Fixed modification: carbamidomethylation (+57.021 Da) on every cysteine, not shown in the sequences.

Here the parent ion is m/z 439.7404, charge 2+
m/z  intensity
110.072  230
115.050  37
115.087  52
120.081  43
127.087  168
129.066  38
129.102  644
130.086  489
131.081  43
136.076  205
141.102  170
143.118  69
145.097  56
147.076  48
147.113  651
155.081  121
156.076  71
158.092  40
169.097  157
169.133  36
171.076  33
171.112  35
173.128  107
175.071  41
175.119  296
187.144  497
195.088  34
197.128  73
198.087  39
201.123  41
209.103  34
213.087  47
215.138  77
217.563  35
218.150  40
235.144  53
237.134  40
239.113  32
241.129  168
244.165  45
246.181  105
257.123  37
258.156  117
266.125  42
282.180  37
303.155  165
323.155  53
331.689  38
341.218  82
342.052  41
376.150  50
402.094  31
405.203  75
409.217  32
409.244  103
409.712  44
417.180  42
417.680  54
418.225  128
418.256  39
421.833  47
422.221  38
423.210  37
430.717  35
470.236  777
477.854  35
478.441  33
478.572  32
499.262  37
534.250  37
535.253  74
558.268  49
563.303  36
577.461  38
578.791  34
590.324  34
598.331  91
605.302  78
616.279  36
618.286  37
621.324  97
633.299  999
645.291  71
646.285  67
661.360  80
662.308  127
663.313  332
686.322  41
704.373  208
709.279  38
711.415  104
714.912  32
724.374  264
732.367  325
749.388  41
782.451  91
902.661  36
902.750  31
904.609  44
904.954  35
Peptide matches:
* TRPDYVK (prob. 0.80)
* other (prob. 0.20)
Neutral mass: 877.466 Da
Matched peaks: y1-H2O 129.102 | y1-NH3 130.086 | Y immonium 136.076 | y1 147.113 | b2-NH3 241.129 | y2 246.181 | b2 258.156 | internal-PDY 376.150 | y3 409.244 | b4 470.236 | a5 605.302 | b5-NH3 616.279 | y5 621.324 | b5 633.299 | a6 704.373 | b6 732.367

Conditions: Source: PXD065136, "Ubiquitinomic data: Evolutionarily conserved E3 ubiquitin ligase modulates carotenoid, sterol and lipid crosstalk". The sample derives from Phaffia rhodozyma. Sample conditions: strain: CBS 6938; genotype: wild type; material: cells; time: 12 h culture; extract: K-ε-GG ubiquitin remnant peptide enrichment. Protein digestion was performed with trypsin. Instrument: Q Exactive HF-X; fragmentation: HCD.